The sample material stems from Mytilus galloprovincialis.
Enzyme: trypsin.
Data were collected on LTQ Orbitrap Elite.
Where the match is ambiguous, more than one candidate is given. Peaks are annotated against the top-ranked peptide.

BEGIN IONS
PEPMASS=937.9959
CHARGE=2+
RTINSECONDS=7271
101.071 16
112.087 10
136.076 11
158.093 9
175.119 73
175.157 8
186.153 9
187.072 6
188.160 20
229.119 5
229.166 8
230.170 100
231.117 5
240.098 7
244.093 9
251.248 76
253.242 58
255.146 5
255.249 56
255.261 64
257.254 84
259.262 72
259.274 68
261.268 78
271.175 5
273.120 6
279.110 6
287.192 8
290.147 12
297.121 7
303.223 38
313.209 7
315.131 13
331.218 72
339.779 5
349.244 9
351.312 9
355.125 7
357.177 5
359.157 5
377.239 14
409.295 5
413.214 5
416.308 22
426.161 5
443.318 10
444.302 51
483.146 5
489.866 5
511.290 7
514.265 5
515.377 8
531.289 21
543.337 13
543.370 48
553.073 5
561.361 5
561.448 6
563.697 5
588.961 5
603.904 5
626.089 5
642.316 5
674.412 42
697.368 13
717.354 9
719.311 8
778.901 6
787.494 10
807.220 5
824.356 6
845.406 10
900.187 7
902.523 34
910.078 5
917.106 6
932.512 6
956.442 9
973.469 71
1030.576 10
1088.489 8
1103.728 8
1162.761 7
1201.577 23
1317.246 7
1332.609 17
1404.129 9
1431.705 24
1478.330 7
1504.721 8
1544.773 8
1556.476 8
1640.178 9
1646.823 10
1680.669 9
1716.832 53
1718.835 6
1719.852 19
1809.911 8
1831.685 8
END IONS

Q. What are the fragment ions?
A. y1 +R at 175.119; y2 +D at 290.147; y4 +QL at 531.289; y6 +GE at 717.354; y7 +Q at 845.406; y8 +Q at 973.469; y9 +D at 1088.489; y10 +L at 1201.577; y11 +M at 1332.609; y13 +IV at 1544.773; b1 +(tmt)-T at 331.218; b2 +I at 444.302; b3 +V at 543.370; b4 +M at 674.412; b5 +L at 787.494; b6 +D at 902.523; b7 +Q at 1030.576; y1-NH3 at 158.093; y2-NH3 at 273.120; y4-NH3 at 514.265; y5-H2O at 642.316; y8-NH3 at 956.442; a1 at 303.223; a2 at 416.308; a3 at 515.377; internal QGE-H2O at 297.121; internal QGE at 315.131; internal LDQ at 357.177; imm Q at 101.071; imm R-NH3 at 112.087; tag ion at 230.170

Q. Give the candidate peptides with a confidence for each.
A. (tmt)-TIVMLDQQGEQLDR
Reliability: 99%
Runners-up: none

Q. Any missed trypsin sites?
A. No, none.

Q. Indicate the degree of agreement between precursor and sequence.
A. The deviation from the calculated m/z of 937.9958 is +0.1 ppm.

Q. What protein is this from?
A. Synaptosomal-associated protein (MGAL_10B074898, A0A8B6G963), residues 56 to 69.

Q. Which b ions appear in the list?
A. b1, b2, b3, b4, b5, b6 and b7.